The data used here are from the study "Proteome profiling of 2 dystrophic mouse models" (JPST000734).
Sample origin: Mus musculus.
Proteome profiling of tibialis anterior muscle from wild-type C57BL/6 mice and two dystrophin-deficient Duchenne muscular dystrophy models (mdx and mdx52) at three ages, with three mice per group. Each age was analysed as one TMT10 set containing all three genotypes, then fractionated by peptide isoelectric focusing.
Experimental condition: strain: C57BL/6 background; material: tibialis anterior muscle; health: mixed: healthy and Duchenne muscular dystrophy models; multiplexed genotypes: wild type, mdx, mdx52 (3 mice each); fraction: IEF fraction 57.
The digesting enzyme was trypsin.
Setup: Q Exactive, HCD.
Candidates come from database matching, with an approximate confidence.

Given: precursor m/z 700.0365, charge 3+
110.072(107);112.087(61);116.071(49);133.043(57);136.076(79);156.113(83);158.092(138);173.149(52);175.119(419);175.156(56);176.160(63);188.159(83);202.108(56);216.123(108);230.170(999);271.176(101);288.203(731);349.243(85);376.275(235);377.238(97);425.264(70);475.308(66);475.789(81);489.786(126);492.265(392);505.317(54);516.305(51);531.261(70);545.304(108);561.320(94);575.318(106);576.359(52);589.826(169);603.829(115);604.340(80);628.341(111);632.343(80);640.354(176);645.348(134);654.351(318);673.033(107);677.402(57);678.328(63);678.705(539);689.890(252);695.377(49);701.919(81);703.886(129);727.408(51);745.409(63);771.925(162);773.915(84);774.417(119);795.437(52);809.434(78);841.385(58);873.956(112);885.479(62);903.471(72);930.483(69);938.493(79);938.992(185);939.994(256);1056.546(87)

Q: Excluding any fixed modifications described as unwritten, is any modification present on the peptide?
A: Yes, the following: a TMT 6/10/11-plex tag on the N-terminus, a TMT 6/10/11-plex tag on K3 and oxidation on M10.

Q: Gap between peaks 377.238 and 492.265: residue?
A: Gap of 115.027 observed, consistent with residue mass 115.027 for aspartate (D).

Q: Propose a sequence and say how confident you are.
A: (tmt)-FDK(tmt)EGNGTVM(ox)GAELR
ID confidence: 90%
Runners-up: (tmt)-FDK(tmt)EGNGTVM(ox)GAEIR (5%)
Mass alone cannot separate the I and L versions.

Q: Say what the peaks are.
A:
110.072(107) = ?;112.087(61) = imm. R-NH3;116.071(49) = ?;133.043(57) = ?;136.076(79) = ?;156.113(83) = ?;158.092(138) = y1-NH3;173.149(52) = ?;175.119(419) = y1;175.156(56) = ?;176.160(63) = ?;188.159(83) = ?;202.108(56) = ?;216.123(108) = ?;230.170(999) = whole tag;271.176(101) = y2-NH3;288.203(731) = y2;349.243(85) = a1;376.275(235) = ?;377.238(97) = b1;425.264(70) = b3 2+;475.308(66) = ?;475.789(81) = ?;489.786(126) = b4 2+;492.265(392) = b2;505.317(54) = ?;516.305(51) = ?;531.261(70) = ?;545.304(108) = y5;561.320(94) = ?;575.318(106) = b6 2+;576.359(52) = ?;589.826(169) = ?;603.829(115) = b7 2+;604.340(80) = ?;628.341(111) = y6-CH4SO;632.343(80) = ?;640.354(176) = ?;645.348(134) = b8-H2O 2+;654.351(318) = b8 2+;673.033(107) = ?;677.402(57) = ?;678.328(63) = ?;678.705(539) = precursor-CH4SO 3+;689.890(252) = ?;695.377(49) = b9-NH3 2+;701.919(81) = ?;703.886(129) = b9 2+;727.408(51) = y7-CH4SO;745.409(63) = ?;771.925(162) = ?;773.915(84) = ?;774.417(119) = ?;795.437(52) = ?;809.434(78) = ?;841.385(58) = ?;873.956(112) = ?;885.479(62) = y9-CH4SO;903.471(72) = ?;930.483(69) = ?;938.493(79) = ?;938.992(185) = ?;939.994(256) = ?;1056.546(87) = y11-CH4SO

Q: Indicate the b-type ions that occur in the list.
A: b1, b2, b3, b4, b6, b7, b8 and b9.

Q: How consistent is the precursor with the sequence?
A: The error is -2.6 ppm, given a calculated m/z of 700.0383.

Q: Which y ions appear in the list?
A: y1, y2 and y5.